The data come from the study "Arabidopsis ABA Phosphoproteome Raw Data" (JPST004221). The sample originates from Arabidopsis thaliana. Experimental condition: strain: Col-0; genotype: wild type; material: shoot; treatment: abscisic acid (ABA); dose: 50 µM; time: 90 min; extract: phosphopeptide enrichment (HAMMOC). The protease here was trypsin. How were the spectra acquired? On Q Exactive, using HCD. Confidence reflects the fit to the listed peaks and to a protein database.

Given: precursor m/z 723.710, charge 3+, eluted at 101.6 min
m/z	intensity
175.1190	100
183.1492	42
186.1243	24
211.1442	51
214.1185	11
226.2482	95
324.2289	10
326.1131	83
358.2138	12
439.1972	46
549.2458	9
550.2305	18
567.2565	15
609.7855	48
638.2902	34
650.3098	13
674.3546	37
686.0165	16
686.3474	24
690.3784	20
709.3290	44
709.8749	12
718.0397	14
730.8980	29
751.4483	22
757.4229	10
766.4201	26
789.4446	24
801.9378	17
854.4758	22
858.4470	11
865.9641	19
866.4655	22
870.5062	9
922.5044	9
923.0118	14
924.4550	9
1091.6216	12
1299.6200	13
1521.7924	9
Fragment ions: y1 +R at 175.1190, y2 +C(+47.98) at 326.1131, y3 +I at 439.1972, y4 +Q at 567.2565, y5 +A at 638.2902, y6 +A at 709.3290, y11 at 1299.6200, y11^2+ at 650.3098, y19^3+ at 686.0165, b2 +IP at 211.1442, b3 +L at 324.2289, b8 at 757.4229, b9 +L at 870.5062, b13^2+ at 674.3546, b14^2+ +I at 730.8980, b15^2+ +A at 766.4201, b16^2+ +A at 801.9378, b17^2+ +Q at 865.9641, b18^2+ +I at 922.5044, y4-H2O at 549.2458, y4-NH3 at 550.2305, a2 at 183.1492, prec-NH3^3+ at 718.0397, PLF internal at 358.2138, y19^3+ iso1 at 686.3474, b17^2+ iso1 at 866.4655, b18^2+ iso1 at 923.0118
Best hit: IPLFSAAGLPHNEIAAQIC(+47.98)R (90%)
Chemical formula: C95H153N27O29S | Calculated monoisotopic mass: 2168.1048 Da | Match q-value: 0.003